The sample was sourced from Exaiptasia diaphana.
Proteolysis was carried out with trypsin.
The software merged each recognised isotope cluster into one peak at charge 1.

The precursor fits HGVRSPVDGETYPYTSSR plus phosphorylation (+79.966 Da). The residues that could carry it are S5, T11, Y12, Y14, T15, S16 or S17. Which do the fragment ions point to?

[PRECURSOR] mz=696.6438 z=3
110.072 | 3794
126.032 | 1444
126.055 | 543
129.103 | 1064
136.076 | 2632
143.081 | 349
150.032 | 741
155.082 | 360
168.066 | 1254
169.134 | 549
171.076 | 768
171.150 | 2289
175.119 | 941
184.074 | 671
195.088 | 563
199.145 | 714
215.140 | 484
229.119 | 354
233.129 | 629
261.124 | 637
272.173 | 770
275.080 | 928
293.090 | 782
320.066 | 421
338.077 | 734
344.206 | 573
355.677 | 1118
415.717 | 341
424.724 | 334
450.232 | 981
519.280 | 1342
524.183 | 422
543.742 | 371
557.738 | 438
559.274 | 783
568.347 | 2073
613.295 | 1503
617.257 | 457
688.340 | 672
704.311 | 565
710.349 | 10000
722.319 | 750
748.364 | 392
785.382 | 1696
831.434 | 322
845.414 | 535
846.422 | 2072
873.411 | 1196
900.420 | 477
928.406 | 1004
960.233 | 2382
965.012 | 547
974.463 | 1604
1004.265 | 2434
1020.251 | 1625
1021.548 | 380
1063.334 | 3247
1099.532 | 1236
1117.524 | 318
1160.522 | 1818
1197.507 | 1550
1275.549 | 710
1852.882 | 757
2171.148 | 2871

The site of modification is S5; the peptide is HGVRS(ph)PVDGETYPYTSSR. b8 at 928.406, y8 at 974.463 and y10 at 1160.522 can be explained by S5 but not by T11. Ion(s) y7 at 873.411, y8 at 974.463 and y10 at 1160.522: match for S5, no match for Y12. y6 at 710.349, y8 at 974.463 and y10 at 1160.522 can be explained by S5 but not by Y14.

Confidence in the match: 0.99
Peak identities:
y1	175.119
y4	450.232
y5	613.295
y6	710.349
y6(2+)	355.677
y7	873.411
y8	974.463
y10	1160.522
y11	1275.549
b2	195.088
b5	617.257
b8	928.406
b10(2+)	557.738
y9-NH3(2+)	543.742
y17-H3PO4	1852.882
b5-H3PO4	519.280
b8-H3PO4(2+)	415.717
b11-H2O	1197.507
b11-H3PO4(2+)	559.274
int YP-CO	233.129
int YP	261.124
imm. H	110.072
imm. Y	136.076